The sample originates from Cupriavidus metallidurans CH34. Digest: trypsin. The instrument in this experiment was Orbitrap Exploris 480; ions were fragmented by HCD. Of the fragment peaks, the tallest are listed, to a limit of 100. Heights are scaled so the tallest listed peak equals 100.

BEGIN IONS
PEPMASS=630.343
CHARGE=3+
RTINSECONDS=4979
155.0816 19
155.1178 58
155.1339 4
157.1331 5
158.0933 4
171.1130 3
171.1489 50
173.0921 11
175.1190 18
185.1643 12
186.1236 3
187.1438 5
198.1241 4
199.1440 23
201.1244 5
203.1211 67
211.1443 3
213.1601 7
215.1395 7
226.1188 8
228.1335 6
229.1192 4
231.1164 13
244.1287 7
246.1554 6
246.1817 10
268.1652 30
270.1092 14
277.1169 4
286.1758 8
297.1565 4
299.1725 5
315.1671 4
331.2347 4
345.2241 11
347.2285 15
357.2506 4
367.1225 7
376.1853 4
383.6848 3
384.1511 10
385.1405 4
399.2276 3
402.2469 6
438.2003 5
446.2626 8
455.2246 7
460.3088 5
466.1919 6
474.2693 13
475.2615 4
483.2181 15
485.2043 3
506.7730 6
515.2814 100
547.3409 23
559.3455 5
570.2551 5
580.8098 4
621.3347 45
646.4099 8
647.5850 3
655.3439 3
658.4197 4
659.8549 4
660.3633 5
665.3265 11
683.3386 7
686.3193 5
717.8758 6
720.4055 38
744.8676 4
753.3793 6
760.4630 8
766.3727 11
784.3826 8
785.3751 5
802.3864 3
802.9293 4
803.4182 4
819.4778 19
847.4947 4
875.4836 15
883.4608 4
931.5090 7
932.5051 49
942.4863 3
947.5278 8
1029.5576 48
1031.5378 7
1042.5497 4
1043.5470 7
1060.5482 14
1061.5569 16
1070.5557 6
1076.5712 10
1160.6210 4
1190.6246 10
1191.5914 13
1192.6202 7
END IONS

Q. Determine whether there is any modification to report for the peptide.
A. Negative.

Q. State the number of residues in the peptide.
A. It contains 17 residues.

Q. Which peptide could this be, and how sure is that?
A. ATLVADKNEQVVFEVAR
Conf.: 99%

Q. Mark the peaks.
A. y5 (621.3347) | y6 (720.4055) | b3-H2O (268.1652) | b2-H2O (155.0816) | y7 (819.4778) | y1 (175.1190) | y4 (474.2693) | b2 (173.0921) | y3 (345.2241) | y10 (1190.6246) | y9 (1076.5712) | y8 (947.5278) | b3 (286.1758) | b10 (1070.5557) | y2 (246.1554) | internal VFE (376.1853) | y1-NH3 (158.0933) | y11^2 (659.8549) | a10 (1042.5497) | internal ADK (315.1671) | b9 (942.4863)
Probably co-isolated: VVEGTDVIDAIK, 2+, precursor 629.85. Ions: b2 (199.1440) | y3 (331.2347) | y4 (446.2626) | y5 (559.3455) | y9 (931.5090) | y10 (1060.5482)